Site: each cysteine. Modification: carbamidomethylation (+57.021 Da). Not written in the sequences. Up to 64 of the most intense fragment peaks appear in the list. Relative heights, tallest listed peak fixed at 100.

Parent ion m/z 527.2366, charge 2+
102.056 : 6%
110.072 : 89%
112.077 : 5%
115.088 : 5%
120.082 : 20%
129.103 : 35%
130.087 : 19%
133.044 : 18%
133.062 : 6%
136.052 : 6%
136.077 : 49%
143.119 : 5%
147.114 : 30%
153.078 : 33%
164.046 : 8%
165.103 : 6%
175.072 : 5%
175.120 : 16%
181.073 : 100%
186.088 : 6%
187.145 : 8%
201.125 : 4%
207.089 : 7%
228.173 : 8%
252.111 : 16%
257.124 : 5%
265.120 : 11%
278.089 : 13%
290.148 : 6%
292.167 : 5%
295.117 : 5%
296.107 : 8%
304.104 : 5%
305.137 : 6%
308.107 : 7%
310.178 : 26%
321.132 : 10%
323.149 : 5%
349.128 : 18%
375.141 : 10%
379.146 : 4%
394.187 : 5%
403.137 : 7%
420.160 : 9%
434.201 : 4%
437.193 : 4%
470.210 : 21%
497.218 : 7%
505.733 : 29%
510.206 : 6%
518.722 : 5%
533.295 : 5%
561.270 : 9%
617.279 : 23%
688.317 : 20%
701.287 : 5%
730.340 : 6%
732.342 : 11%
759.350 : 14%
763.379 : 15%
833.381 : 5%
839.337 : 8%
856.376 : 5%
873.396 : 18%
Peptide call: [Carbamyl]-HNAAFCYK
Estimated probability: 0.99
Also possible: -
Modifications: carbamylation on the N-terminus
Calculated mass: 1052.4498 Da
Precursor error: +8.4 ppm
Bond coverage: 7 of 7
Precursor neutral mass: 1052.459 Da
Peak assignments: y1 +K = 147.114 | y2 +Y = 310.178 | y3 +C = 470.210 | y4 +F = 617.279 | y5 +A = 688.317 | y6 +A = 759.350 | y7 +N = 873.396 | b1 +[Carbamyl]-H = 181.073 | b2 +N = 295.117 | b4 +AA = 437.193 | y1-H2O = 129.103 | y1-NH3 = 130.087 | y2-H2O = 292.167 | y7-NH3 = 856.376 | b2-NH3 = 278.089 | b3-NH3 = 349.128 | a1 = 153.078 | parent-NH3^2 = 518.722 | internal-NA = 186.088 | internal-NAA = 257.124 | internal-FC = 308.107 | internal-AFC = 379.146 | H immonium = 110.072 | F immonium = 120.082 | C(cam) immonium = 133.044 | Y immonium = 136.077

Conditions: Source species: Homo sapiens. Recorded for this sample: method: Q Exactive, LC-MS/MS. Proteins were proteolysed with trypsin. Method used for fragmentation: HCD.